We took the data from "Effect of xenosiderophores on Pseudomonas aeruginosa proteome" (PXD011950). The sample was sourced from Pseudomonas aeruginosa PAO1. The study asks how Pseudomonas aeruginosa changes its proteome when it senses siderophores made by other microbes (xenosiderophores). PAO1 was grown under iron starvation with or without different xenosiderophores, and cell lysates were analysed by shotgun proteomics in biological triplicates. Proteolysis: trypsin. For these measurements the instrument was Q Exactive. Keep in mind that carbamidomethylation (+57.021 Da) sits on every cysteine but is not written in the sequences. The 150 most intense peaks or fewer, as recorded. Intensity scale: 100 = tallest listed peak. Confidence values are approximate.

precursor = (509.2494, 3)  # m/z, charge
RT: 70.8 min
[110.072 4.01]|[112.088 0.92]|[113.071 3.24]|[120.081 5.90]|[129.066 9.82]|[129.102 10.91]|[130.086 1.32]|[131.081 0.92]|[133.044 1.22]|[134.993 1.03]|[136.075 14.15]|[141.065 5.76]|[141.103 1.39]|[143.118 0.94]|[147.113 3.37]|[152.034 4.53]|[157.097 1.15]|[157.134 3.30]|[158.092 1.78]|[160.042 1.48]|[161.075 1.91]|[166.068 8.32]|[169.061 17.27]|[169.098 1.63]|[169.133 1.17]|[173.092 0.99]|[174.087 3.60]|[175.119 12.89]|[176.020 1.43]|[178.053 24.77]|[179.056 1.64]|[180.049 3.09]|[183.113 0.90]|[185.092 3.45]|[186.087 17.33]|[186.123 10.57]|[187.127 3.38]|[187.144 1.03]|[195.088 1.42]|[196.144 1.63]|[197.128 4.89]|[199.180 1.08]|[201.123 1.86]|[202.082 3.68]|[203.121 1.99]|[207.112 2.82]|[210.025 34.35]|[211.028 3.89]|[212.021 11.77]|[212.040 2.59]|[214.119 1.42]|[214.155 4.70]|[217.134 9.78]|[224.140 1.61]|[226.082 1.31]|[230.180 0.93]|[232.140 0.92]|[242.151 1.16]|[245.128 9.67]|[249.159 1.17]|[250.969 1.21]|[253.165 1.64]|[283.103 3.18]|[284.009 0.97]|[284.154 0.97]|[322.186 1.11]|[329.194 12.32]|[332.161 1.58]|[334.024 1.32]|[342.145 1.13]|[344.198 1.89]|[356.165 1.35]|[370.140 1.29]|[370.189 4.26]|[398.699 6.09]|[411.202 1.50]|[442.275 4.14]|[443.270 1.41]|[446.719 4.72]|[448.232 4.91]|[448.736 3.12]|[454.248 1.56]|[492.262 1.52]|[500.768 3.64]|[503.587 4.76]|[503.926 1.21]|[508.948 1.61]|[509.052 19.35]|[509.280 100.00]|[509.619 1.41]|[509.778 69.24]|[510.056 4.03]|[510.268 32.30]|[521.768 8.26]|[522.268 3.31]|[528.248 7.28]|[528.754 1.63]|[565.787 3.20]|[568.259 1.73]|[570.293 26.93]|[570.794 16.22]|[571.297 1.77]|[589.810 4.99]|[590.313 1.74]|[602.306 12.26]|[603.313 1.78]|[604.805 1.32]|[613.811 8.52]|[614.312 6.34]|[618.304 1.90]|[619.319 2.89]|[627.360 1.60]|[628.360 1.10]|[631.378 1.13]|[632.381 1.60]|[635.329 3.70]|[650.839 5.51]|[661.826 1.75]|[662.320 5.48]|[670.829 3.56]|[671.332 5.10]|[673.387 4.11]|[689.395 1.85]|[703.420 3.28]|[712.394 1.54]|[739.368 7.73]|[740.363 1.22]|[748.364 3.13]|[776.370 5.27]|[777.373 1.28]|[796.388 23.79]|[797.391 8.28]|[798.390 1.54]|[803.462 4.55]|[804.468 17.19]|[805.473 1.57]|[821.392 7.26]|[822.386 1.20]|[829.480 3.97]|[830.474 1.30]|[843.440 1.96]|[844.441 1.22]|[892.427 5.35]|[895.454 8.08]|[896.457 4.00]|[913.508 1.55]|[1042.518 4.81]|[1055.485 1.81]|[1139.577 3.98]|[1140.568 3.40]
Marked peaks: 175.12 y(1) +R | 232.14 y(2) +G | 329.19 y(3) +P | 442.28 y(4) +L | 602.31 y(5) +C | 739.37 y(6) +H | 370.19 y(6)++ | 796.39 y(7) +G | 398.70 y(7)++ | 895.45 y(8) +V | 448.23 y(8)++ | 1042.52 y(9) +F | 521.77 y(9)++ | 1139.58 y(10) +P | 570.29 y(10)++ | 613.81 y(11)++ +S | 670.83 y(12)++ +N | 186.09 b(2) +GQ | 604.81 y(11)-H2O++ | 661.83 y(12)-H2O++ | 662.32 y(12)-NH3++ | 169.06 b(2)-NH3 | 283.10 b(3)-NH3 | 370.14 b(4)-NH3 | 158.09 a(2) | 332.16 SPF internal | 344.20 PFV internal | 110.07 immonium H | 112.09 immonium R-NH3 | 120.08 immonium F | 133.04 immonium C(cam) | 448.74 y(8)++ iso1 | 522.27 y(9)++ iso1 | 570.79 y(10)++ iso1 | 571.30 y(10)++ iso2 | 603.31 y(5) iso1 | 614.31 y(11)++ iso1 | 671.33 y(12)++ iso1 | 797.39 y(7) iso1 | 798.39 y(7) iso2 | 896.46 y(8) iso1
Candidates, best first:
1. GQNSPFVGHCLPGR [secure, 99%]
Monoisotopic mass: 1524.7256 Da
Error: +0.5 ppm
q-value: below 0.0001
Protein's organism: Pseudomonas aeruginosa
Residues whose order the peaks leave open: G1-Q2